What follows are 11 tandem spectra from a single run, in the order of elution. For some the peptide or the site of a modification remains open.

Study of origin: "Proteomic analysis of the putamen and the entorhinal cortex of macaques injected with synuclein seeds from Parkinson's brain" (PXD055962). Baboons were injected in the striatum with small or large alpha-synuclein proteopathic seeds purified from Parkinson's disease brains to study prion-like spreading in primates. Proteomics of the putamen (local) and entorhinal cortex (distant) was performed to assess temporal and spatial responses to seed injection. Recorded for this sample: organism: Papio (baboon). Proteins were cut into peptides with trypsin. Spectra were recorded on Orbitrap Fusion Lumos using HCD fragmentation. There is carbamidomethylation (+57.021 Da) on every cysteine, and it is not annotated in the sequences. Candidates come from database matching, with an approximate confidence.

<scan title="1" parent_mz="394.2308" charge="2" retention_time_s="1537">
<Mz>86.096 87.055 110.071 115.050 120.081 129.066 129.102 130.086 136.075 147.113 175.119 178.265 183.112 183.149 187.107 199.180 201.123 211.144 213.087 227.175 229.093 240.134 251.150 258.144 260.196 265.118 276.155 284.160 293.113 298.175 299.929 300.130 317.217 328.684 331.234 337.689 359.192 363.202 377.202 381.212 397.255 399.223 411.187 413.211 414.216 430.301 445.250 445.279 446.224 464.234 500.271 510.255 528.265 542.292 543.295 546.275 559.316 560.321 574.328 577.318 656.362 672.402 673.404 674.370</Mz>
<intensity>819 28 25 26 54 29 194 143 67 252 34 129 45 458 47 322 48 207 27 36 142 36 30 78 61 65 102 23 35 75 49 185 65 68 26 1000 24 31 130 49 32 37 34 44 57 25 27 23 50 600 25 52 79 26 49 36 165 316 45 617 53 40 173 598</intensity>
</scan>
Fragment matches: 147.11 y1+ | 276.16 y2+ | 377.20 y3+ | 464.23 y4+ | 577.32 y5+ | 674.37 y6+ | 337.69 y6++ | 211.14 b2+ | 129.10 y1-H2O+ | 130.09 y1-NH3+ | 258.14 y2-H2O+ | 359.19 y3-H2O+ | 446.22 y4-H2O+ | 656.36 y6-H2O+ | 328.68 y6-H2O++ | 183.15 a2+ | 183.11 LS-H2O internal | 201.12 LS internal | 298.18 PLS internal | 399.22 PLST internal | 528.27 PLSTE internal | 86.10 imm L/I
Top hit: LPLSTEK
Confidence in the match: secure
Molecular formula: C35H62N8O12 | Calculated mass: 786.4487 Da | Error: -2.1 ppm | Precursor neutral mass: 786.447 Da
Apparently also in the isolation window: LINNAIK, charge 2, m/z 393.25; its peaks: 227.18 b2+ | 260.20 y2+ | 331.23 y3+ | 445.28 y4+ | 559.32 y5+ | 672.40 y6+

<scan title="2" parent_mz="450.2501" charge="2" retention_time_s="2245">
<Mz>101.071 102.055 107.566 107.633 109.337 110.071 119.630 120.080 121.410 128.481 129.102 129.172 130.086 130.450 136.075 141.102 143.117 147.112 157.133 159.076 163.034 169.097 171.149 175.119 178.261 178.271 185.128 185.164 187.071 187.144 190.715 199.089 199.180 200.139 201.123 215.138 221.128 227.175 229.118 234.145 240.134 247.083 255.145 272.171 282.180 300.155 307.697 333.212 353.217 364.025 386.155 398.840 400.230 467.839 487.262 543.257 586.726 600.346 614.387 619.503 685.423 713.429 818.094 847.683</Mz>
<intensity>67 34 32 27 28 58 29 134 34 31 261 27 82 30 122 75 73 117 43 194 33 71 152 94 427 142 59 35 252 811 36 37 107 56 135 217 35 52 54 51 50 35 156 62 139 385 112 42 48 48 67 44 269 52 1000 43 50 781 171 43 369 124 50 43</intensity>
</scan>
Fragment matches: 175.12 y1+ | 272.17 y2+ | 487.26 y5+ | 600.35 y6+ | 713.43 y7+ | 187.07 b2+ | 300.16 b3+ | 255.15 y2-NH3+ | 159.08 a2+
Top hit: DALLGTGPR
Confidence in the match: favoured
Precursor neutral mass: 898.486 Da

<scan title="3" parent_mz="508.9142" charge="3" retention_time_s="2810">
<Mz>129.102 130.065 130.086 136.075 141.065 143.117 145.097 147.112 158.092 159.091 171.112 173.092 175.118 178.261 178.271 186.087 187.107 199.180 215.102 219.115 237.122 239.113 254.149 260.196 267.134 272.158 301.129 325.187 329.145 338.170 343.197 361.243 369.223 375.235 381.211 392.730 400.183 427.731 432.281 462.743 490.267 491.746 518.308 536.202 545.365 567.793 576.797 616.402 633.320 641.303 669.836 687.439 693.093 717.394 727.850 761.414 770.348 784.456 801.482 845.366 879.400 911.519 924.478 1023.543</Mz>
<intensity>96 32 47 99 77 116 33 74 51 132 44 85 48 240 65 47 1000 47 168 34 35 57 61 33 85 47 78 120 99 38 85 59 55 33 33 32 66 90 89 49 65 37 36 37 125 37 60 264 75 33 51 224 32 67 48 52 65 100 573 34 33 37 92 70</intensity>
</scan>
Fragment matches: 175.12 y1+ | 375.24 y3+ | 633.32 y5+ | 761.41 y6+ | 381.21 y6++ | 924.48 y7+ | 462.74 y7++ | 1023.54 y8+ | 576.80 y9++ | 669.84 y10++ | 158.09 y1-NH3+ | 567.79 y9-H2O++ | 136.08 imm Y | 159.09 imm W
Top hit: ADWEVYKEEISR
Confidence in the match: probable
Molecular formula: C68H101N17O23 | Calculated mass: 1523.7256 Da | Error: -3.2 ppm | Precursor neutral mass: 1523.721 Da

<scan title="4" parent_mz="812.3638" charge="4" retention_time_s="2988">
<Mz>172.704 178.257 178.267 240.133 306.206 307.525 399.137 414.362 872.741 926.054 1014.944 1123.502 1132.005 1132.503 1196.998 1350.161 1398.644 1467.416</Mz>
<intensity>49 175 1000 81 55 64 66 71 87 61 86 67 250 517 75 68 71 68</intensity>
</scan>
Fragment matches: none
Top hit: none found
Precursor neutral mass: 3245.426 Da

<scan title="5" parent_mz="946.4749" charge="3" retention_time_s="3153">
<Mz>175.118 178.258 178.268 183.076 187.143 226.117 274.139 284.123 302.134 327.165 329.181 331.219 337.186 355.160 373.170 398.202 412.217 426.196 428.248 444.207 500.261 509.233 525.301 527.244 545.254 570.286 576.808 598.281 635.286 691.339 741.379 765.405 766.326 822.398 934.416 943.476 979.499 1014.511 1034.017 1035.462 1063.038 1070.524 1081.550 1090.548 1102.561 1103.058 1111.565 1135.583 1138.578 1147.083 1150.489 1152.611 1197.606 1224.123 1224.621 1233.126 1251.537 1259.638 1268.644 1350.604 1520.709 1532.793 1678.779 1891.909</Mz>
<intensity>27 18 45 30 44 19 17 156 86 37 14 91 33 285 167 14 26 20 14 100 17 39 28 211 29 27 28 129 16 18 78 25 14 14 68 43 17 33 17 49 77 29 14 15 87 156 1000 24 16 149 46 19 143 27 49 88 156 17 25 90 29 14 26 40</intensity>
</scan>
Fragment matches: none
Top hit: no confident match
Precursor neutral mass: 2836.403 Da

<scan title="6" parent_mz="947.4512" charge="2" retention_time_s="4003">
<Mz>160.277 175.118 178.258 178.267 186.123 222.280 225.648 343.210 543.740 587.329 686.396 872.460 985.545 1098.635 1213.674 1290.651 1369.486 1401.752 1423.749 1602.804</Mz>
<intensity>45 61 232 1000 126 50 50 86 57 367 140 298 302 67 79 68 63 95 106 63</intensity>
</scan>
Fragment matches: 175.12 y1+ | 343.21 y3+ | 587.33 y5+ | 686.40 y6+ | 872.46 y8+ | 985.55 y9+ | 1098.64 y10+ | 1602.80 y15+
Top hit: GSM(ox)SDSTNILGEVPFPAR
Confidence in the match: probable
Molecular formula: C80H128N22O29S | Calculated mass: 1892.8938 Da | Error: -3.2 ppm | Precursor neutral mass: 1892.888 Da

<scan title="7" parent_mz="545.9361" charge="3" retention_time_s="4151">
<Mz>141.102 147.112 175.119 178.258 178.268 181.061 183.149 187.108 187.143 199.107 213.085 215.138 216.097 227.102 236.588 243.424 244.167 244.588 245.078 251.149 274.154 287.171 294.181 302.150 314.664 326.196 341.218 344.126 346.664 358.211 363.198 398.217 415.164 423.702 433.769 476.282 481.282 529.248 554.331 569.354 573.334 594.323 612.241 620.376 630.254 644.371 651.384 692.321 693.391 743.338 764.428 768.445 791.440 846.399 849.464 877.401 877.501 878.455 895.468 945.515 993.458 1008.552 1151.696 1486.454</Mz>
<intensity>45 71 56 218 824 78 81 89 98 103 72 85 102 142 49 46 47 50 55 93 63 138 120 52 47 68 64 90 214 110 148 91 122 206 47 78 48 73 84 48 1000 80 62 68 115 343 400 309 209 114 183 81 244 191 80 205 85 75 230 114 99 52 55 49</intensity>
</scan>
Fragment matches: 147.11 y1+ | 244.17 y2+ | 187.11 y3++ | 573.33 y5+ | 287.17 y5++ | 644.37 y6+
Top hit: MLMPMASVMAVTEPK
Confidence in the match: probable
Molecular formula: C70H122N16O20S4 | Calculated mass: 1634.7904 Da | Error: -2.4 ppm | Precursor neutral mass: 1634.786 Da

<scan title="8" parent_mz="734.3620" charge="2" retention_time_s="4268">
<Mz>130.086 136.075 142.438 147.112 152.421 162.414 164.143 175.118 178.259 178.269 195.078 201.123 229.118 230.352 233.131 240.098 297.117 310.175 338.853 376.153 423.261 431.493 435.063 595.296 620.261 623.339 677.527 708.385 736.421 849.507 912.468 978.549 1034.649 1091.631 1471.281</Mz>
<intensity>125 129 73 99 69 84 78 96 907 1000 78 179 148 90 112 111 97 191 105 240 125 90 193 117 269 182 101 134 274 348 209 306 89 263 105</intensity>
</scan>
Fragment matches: none
Top hit: no confident match
Precursor neutral mass: 1466.709 Da
Seems to contain ions of: VEM(ox)LEIIEAIYK, charge 2, m/z 733.89; its peaks: 147.11 y1+ | 229.12 b2+ | 310.18 y2+ | 376.15 b3+ | 423.26 y3+ | 623.34 y5+ | 736.42 y6+ | 849.51 y7+ | 978.55 y8+ | 1091.63 y9+

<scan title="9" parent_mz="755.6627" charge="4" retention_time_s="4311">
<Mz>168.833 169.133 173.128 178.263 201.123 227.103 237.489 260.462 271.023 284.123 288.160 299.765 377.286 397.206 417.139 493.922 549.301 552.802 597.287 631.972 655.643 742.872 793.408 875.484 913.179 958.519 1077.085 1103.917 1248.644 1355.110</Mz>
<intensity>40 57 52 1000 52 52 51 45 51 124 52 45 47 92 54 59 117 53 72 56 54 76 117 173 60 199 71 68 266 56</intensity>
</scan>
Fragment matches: 597.29 y5+ | 793.41 y7+ | 1248.64 y12+ | 958.52 y18++ | 284.12 b3+ | 397.21 b4+ | 552.80 b11++
Top hit: GPELSLASIHVPLESIKPSSALPVTAYDK
Confidence in the match: uncertain
Precursor neutral mass: 3018.622 Da

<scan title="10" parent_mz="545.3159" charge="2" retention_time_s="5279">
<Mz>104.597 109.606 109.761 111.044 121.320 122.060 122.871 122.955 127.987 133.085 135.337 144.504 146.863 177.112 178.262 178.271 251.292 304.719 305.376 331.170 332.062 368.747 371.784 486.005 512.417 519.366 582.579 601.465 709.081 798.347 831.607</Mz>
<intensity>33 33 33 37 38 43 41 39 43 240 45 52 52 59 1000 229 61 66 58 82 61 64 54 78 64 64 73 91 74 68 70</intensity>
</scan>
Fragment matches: 331.17 b3+
Top hit: SRSLARFPR
Confidence in the match: outside chance
Precursor neutral mass: 1088.617 Da

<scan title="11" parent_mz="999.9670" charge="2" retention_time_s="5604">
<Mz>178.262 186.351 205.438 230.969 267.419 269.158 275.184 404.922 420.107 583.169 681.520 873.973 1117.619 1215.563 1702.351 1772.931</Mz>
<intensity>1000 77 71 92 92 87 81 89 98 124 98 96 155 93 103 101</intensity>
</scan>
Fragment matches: 1117.62 y10+ | 420.11 b3+ | 583.17 b4+
Top hit: (ac)-M(ox)DDYADLSNTELTALLR
Confidence in the match: uncertain
Precursor neutral mass: 1997.919 Da